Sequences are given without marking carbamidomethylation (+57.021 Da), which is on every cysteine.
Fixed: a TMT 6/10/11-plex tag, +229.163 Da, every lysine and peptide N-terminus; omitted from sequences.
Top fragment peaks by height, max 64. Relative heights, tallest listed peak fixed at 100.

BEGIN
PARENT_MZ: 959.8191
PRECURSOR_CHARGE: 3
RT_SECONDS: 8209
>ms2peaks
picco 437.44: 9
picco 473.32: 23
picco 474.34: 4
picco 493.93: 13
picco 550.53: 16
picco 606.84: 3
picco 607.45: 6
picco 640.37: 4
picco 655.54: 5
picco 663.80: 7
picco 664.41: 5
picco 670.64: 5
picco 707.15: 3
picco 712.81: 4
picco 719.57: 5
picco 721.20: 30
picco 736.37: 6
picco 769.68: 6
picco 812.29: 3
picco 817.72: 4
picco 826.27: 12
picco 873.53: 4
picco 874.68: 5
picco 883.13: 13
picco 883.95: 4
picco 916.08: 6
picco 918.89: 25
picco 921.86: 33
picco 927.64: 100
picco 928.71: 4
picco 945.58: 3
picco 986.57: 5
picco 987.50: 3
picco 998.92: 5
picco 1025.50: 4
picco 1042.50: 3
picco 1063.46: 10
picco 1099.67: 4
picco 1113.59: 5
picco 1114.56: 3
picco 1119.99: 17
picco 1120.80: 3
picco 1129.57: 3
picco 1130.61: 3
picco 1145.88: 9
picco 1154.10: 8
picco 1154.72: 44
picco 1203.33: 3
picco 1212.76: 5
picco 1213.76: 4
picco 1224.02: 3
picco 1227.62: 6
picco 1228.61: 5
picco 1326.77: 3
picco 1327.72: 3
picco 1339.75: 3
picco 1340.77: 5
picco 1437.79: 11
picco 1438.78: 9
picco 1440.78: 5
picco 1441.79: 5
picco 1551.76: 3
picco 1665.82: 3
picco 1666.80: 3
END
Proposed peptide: TSSACHILINNPINACELS[Phospho]PK (99%)
Share of listed intensity explained: 71% | From protein: Centriolar coiled-coil protein of 110 kDa (CCP110, O43303) | Location: 382-402 | Precursor neutral mass: 2876.435 Da | Residues whose order the peaks leave open: T1-H6, C16-E17, P20-K21
Peak assignments:
437.44 b6++
473.32 y2+
474.34 y2+ 13C
493.93 b7++
550.53 b8++
606.84 b9++
640.37 y3+
655.54 y4-H3PO4+
663.80 b10++
719.57 y10++
721.20 b11++
769.68 b12++
826.27 b13++
873.53 b6+
883.13 b14++
918.89 b15++
927.64 precursor-H3PO4+++
986.57 b7+
987.50 b7+ 13C
1025.50 y6-NH3+
1042.50 y6+
1063.46 b17++
1099.67 b8+
1113.59 y7+
1114.56 y7+ 13C
1119.99 b18++
1129.57 y8-H3PO4+
1130.61 y8-H3PO4+ 13C
1154.10 b19-H3PO4++
1212.76 b9+
1227.62 y8+
1228.61 y8+ 13C
1326.77 b10+
1327.72 b10+ 13C
1339.75 y10-H3PO4+
1340.77 y9+
1437.79 y10+
1438.78 y10+ 13C
1440.78 b11+
1551.76 y11+
1665.82 y12+
1666.80 y12+ 13C

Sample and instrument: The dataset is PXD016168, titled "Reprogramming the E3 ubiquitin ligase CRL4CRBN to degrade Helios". The sample derives from Homo sapiens. The protease used was trypsin. Acquisition details: instrument Orbitrap Fusion Lumos, fragmentation CID. Fragment masses are of low resolution, good to about 0.5 m/z.